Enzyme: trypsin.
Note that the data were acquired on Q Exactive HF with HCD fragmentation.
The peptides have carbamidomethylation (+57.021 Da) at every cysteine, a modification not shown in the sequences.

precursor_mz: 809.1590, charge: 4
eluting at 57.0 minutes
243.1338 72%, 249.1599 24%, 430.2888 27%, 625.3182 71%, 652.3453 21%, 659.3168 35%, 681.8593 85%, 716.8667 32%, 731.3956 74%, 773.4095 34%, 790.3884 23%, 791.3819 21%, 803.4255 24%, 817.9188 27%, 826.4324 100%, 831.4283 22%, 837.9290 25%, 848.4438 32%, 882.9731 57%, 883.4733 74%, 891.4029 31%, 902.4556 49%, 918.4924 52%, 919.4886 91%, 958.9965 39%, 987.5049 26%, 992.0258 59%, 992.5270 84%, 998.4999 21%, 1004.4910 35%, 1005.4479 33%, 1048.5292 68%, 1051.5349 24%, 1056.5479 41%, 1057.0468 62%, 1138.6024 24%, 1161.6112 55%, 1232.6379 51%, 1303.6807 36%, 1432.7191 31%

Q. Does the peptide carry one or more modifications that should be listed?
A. No, none.

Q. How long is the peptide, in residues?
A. 28 residues long.

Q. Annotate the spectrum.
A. y_7 (848.4438) | y_8 +A (919.4886) | y_9 +E (1048.5292) | y_10 +L (1161.6112) | y_11 +A (1232.6379) | y_12 +A (1303.6807) | y_12++ (652.3453) | y_13 +E (1432.7191) | y_13++ (716.8667) | y_14++ +I (773.4095) | y_15++ +E (837.9290) | y_16++ +E (902.4556) | y_17++ +L (958.9965) | y_19++ +NA (1051.5349) | b_2 +LE (243.1338) | b_7 (891.4029) | b_8 +L (1004.4910) | b_11++ +QNA (659.3168) | y_7-NH3 (831.4283)

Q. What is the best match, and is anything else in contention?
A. LEFEKDELQNALEEIEAALEAEESKVTR (prob. 99%)

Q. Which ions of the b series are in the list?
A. b2, b7, b8 and b11.

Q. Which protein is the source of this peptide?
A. Myosin motor domain-containing protein (pdam_00004233, A0A3M6UH47, Pocillopora damicornis), residues 1519 to 1546.

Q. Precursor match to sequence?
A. Computed m/z 809.1570, giving +2.5 ppm error.

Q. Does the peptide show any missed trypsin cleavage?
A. 2, located after K5 and K25.